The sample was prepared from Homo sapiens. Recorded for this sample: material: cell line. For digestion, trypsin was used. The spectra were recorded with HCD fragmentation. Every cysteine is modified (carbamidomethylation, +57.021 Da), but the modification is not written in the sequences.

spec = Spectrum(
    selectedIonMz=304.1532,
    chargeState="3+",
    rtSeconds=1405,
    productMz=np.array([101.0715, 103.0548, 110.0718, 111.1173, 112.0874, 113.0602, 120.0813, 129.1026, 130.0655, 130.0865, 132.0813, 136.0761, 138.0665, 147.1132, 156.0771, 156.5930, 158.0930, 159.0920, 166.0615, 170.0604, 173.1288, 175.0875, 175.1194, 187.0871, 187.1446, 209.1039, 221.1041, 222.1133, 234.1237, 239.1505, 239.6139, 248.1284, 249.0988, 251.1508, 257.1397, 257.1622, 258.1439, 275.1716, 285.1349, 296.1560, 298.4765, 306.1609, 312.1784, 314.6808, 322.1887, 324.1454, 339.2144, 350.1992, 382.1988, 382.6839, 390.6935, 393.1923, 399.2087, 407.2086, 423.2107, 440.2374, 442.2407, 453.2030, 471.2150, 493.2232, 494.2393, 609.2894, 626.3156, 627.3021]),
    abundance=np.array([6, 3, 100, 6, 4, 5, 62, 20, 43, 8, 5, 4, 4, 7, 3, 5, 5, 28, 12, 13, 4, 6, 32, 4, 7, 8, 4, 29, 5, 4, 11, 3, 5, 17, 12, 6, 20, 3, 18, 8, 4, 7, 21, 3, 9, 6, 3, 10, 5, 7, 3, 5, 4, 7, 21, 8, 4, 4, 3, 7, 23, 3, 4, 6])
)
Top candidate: HFWQHR
Confidence: 0.75
Peak annotations: [(101.0715, "imm(Q)"), (110.0718, "imm(H)"), (112.0874, "imm(R-NH3)"), (120.0813, "imm(F)"), (156.5930, "y2 2+"), (158.0930, "y1-NH3"), (159.0920, "imm(W)"), (175.1194, "y1"), (257.1397, "a2"), (285.1349, "b2"), (298.4765, "parent-NH3 3+"), (312.1784, "y2"), (423.2107, "y3-NH3"), (440.2374, "y3"), (453.2030, "b3-H2O"), (471.2150, "b3"), (609.2894, "y4-NH3"), (626.3156, "y4")]